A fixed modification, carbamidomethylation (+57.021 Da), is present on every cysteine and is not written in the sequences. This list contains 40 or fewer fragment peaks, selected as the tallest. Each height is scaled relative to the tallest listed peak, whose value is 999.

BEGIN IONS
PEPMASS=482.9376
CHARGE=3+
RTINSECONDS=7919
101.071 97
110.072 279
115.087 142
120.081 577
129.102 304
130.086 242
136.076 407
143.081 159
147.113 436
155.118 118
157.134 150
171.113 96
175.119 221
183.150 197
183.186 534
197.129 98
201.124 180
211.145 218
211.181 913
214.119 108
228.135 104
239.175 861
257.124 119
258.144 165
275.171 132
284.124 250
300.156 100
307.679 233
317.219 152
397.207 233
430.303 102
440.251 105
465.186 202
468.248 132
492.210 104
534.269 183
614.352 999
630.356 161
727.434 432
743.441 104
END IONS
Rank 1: AAAIDYVLNAAVQK (0.90)
PTMs: none; Molecular formula: C65H107N17O20; Matched intensity: 24%; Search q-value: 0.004; Organism: Caenorhabditis elegans; Precursor neutral mass: 1445.791 Da; Residues the ladder does not order: I4-V7, N9-V12
Interpreted peaks: 147.113 is y1, 275.171 is y2, 630.356 is y6, 743.441 is y7, 143.081 is b2, 214.119 is b3, 129.102 is y1-H2O, 130.086 is y1-NH3, 258.144 is y2-NH3, 115.087 is a2, 101.071 is imm(Q), 136.076 is imm(Y)

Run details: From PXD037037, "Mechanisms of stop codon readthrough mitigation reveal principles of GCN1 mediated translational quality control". The study's record names Caenorhabditis elegans and Homo sapiens. Enzymatic digestion was performed using trypsin. Precursors were fragmented using HCD; instrument: Q Exactive HF.